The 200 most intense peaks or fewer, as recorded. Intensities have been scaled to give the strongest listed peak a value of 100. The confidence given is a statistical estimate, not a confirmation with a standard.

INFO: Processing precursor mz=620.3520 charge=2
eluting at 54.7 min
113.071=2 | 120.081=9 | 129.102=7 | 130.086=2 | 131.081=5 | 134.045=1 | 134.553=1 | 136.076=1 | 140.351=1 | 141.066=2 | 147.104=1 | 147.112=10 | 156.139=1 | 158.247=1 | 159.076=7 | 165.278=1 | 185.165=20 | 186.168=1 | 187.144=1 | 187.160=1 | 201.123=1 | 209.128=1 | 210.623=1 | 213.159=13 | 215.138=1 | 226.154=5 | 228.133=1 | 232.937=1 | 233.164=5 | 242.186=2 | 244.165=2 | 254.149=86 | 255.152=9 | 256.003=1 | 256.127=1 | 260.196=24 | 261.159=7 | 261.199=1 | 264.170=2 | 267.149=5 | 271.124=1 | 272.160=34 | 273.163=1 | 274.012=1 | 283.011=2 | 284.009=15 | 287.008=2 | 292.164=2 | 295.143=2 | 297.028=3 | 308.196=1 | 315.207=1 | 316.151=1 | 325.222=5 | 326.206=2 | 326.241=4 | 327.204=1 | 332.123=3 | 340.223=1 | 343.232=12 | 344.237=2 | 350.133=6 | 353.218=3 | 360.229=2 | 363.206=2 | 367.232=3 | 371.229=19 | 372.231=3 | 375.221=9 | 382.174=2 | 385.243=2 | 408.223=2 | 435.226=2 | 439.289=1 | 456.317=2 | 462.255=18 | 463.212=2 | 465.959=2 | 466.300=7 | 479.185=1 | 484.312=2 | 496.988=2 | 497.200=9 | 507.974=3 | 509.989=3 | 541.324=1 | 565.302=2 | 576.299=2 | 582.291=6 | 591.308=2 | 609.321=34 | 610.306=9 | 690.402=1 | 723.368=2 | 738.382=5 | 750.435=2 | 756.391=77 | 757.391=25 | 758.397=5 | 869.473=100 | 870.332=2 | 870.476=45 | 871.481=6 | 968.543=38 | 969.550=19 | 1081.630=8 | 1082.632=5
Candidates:
1) GTLVLFFSDLK: 0.99
Mods: none | Formula: C60H94N12O16 | Theoretical neutral mass: 1238.6911 Da | Precursor error: -1.3 ppm | Intensity explained: 86% | Protein match: 2'-5'-oligoadenylate synthase 2 (OAS2, P29728) | Location: 75-85 | Organism: Homo sapiens | Stretches of unproven order: G1-T2
Matched peaks:
120.081: imm(F)
129.102: y1-H2O
130.086: y1-NH3
131.081: a2
141.066: b2-H2O
147.112: y1
159.076: b2
185.165: int. LV-CO
186.168: int. LV-CO 13C
187.144: int. TL-CO
213.159: int. LV
215.138: int. TL
233.164: int. LF-CO
242.186: y2-H2O
244.165: a3
254.149: b3-H2O
255.152: b3-H2O 13C
260.196: y2
261.159: int. LF
261.199: y2 13C
267.149: int. FF-CO
272.160: b3
273.163: b3 13C
295.143: int. FF
316.151: int. SDL
326.241: int. LVL
332.123: int. FSD-H2O
343.232: a4
344.237: a4 13C
350.133: int. FSD
353.218: b4-H2O
360.229: int. VLF
371.229: b4
372.231: b4 13C
375.221: y3
382.174: int. FFS
456.317: a5
462.255: y4
466.300: b5-H2O
484.312: b5
497.200: int. FFSD
591.308: y5-H2O
609.321: y5
738.382: y6-H2O
756.391: y6
757.391: y6 13C
758.397: y6 13C2
869.473: y7
870.476: y7 13C
871.481: y7 13C2
968.543: y8
969.550: y8 13C
1081.630: y9
1082.632: y9 13C

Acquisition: Sampled organism(s): Homo sapiens. Peptide fragmentation: HCD.